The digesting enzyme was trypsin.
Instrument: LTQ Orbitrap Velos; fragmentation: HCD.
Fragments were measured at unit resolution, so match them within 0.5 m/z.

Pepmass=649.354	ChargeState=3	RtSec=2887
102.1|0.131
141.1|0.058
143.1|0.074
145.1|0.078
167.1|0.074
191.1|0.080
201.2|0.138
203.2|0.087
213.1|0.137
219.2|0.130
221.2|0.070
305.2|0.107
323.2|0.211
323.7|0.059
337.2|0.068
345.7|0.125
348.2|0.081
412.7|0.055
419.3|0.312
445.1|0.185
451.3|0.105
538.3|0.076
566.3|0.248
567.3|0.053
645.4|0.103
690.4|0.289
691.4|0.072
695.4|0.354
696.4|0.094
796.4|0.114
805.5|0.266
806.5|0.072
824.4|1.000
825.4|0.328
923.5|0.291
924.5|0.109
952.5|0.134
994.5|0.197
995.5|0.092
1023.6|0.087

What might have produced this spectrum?
(itraq8)-DQM(ox)EAVRTMLK(itraq8) (fairly confident)

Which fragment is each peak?
451.3: y1+
952.5: y5+
824.4: b4+
412.7: b4++
994.5: b6+
348.2: y3++ or b3++
695.4: b3+ or y3+
796.4: y4+ or a4+
825.4: b4+ isotope
995.5: b6+ isotope

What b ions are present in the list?
b4 and b6.

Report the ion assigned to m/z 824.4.
m/z 824.4 = b4+; the first 4 residues (DQME), charge 1+.